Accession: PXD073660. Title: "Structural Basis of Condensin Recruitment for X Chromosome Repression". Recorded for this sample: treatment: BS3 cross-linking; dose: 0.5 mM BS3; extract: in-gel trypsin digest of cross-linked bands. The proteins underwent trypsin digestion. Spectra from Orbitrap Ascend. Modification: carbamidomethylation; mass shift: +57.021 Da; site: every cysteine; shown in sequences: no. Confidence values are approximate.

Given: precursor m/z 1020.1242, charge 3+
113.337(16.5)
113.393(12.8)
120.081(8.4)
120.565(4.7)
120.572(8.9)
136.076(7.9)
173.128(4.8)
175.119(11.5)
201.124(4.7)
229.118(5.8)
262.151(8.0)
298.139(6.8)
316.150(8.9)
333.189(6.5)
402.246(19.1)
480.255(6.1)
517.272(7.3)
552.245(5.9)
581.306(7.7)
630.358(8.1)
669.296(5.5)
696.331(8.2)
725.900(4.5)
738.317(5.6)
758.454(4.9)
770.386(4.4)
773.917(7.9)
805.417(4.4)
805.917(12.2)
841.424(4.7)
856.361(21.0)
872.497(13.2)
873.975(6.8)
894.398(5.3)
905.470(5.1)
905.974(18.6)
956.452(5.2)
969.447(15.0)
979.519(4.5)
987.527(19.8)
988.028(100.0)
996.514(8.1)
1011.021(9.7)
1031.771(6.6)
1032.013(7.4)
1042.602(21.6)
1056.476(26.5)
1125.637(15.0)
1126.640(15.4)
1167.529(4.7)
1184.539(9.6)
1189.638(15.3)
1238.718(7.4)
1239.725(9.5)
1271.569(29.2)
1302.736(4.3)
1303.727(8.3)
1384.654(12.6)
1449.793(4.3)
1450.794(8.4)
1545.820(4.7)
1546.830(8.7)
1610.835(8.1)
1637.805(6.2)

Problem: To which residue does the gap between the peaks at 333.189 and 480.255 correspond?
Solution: With a residue mass of 147.068, phenylalanine (F) matches the gap of 147.066.

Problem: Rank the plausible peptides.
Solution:
* M(+15.99)STLHALADM(+15.99)FSSSYLSQSLCDTFASR (0.99)

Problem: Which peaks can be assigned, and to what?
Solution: y1 at 175.119, y2 at 262.151, y3 at 333.189, y4 at 480.255, y5 at 581.306, y6 at 696.331, y7 at 856.361, y8 at 969.447, y9 at 1056.476, y10 at 1184.539, y11 at 1271.569, y12 at 1384.654, b7 at 770.386, b8 at 841.424, b9 at 956.452, b10^2 at 552.245, b12^2 at 669.296, b16^2 at 894.398, Imm-F at 120.081, Imm-Y at 136.076

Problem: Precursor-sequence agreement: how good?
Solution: Expected m/z 1020.1245; deviation -0.3 ppm.

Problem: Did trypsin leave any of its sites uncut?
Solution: There are none.